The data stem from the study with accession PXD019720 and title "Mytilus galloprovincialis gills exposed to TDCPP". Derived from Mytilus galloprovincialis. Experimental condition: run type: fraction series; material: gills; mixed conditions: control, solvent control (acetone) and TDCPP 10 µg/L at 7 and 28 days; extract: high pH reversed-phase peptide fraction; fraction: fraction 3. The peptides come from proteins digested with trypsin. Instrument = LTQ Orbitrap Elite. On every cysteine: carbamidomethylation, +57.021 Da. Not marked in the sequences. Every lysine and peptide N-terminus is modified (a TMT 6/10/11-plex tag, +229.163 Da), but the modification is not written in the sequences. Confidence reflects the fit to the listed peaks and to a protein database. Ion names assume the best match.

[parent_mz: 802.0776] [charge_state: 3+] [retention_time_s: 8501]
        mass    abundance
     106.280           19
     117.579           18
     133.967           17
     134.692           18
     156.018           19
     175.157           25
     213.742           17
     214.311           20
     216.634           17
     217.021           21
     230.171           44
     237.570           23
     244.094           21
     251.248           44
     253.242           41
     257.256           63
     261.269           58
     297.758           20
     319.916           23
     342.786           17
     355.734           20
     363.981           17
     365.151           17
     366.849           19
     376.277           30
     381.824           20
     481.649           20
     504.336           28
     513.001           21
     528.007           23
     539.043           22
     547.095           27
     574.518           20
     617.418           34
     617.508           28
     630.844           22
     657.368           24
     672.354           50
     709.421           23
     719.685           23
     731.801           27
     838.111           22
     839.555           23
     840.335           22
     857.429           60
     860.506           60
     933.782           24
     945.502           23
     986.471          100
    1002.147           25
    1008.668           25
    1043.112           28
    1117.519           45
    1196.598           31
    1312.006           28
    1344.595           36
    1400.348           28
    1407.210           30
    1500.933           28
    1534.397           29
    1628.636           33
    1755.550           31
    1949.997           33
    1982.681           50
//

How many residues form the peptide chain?
The peptide is 17 residues long.

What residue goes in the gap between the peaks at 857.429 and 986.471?
Taking the difference yields 129.042, in agreement with glutamate (E), residue mass 129.043.

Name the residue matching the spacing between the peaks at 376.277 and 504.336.
They sit 128.059 apart, and that matches glutamine (Q) (residue mass 128.059).

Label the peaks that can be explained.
[(230.171, "cleaved tag"), (376.277, "y(1)"), (504.336, "y(2)"), (617.418, "y(3)"), (672.354, "b(4)"), (857.429, "b(6)"), (860.506, "y(5)"), (986.471, "b(7)"), (1117.519, "b(8)")]

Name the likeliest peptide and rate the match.
QQDAANEMADQIDQLQK [very high, 99%]

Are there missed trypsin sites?
It has none.

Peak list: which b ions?
b4, b6, b7 and b8.

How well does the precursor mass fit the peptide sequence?
The theoretical value, m/z 802.0775, yields a relative error of +0.2 ppm.